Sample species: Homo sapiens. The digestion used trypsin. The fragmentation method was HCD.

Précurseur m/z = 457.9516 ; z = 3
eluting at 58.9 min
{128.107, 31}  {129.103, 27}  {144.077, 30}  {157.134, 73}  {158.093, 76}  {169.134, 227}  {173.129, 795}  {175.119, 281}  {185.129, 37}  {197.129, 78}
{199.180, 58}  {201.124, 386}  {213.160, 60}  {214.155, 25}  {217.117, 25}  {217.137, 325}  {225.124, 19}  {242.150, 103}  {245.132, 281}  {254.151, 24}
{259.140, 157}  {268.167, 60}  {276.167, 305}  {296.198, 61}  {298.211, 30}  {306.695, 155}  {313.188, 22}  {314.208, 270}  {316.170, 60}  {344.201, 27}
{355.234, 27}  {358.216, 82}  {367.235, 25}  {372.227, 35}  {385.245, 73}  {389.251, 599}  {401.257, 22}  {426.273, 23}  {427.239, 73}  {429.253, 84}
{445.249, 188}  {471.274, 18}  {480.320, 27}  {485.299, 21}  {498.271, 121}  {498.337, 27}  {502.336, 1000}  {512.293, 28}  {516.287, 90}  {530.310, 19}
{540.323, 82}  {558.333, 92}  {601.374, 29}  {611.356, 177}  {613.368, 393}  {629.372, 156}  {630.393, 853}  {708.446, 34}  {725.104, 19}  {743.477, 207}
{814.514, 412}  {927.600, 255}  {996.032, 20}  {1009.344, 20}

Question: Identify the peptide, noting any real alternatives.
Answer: TVLMIAIQLITR
Conf.: very high
Other contenders: none

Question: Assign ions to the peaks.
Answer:
- 157.134: int IA-CO
- 158.093: y1-NH3
- 173.129: a2
- 175.119: y1
- 185.129: int IA
- 201.124: b2
- 213.160: int VL
- 214.155: int IQ-CO
- 217.137: int LM-CO
- 242.150: int IQ
- 245.132: int LM
- 259.140: y2-NH3
- 276.167: y2
- 296.198: b3-H2O
- 298.211: int IAI
- 306.695: y5-H2O++
- 313.188: int AIQ
- 314.208: b3
- 316.170: int MIA
- 344.201: int VLM
- 355.234: int IQL
- 358.216: int LMI
- 372.227: y3-NH3
- 389.251: y3
- 426.273: int IAIQ
- 427.239: b4-H2O
- 429.253: int LMIA
- 445.249: b4
- 502.336: y4
- 540.323: b5-H2O
- 558.333: b5
- 601.374: a6
- 611.356: b6-H2O
- 613.368: y5-NH3
- 629.372: b6
- 630.393: y5
- 743.477: y6
- 814.514: y7
- 927.600: y8

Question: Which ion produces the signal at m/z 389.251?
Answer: The ion at m/z 389.251 is y3, corresponding to the last 3 residues (ITR), charge 1+.

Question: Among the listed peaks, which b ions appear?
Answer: b2, b3, b4, b5 and b6.

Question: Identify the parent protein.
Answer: Casein kinase I isoform gamma-2 (CSNK1G2, P78368), residues 141 to 152.